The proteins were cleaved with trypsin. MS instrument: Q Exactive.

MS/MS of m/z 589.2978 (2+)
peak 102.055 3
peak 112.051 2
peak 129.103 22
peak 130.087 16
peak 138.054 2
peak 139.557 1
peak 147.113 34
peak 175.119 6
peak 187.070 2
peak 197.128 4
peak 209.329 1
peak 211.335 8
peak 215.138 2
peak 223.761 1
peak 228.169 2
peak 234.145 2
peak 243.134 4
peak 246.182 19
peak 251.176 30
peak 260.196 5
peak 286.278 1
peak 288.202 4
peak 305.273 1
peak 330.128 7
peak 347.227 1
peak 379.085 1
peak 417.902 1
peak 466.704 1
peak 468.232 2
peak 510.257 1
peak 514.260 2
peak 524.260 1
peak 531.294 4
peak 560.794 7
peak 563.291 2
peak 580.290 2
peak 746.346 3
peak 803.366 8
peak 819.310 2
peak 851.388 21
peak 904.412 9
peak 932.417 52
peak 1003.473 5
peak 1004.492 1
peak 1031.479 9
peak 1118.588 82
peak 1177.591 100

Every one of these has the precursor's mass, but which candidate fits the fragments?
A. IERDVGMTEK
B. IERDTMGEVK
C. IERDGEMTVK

Candidate B: IERDTMGEVK.

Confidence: very high
Fragment annotation: 102.055 = immonium E, 129.103 = y1-H2O, 130.087 = y1-NH3, 147.113 = y1, 215.138 = a2, 228.169 = y2-H2O, 243.134 = b2, 246.182 = y2, 466.704 = b8++, 468.232 = y8++, 514.260 = b4, 563.291 = y5, 580.290 = p-H2O++, 746.346 = b6, 803.366 = b7, 904.412 = a8, 932.417 = b8, 1031.479 = b9, 1177.591 = p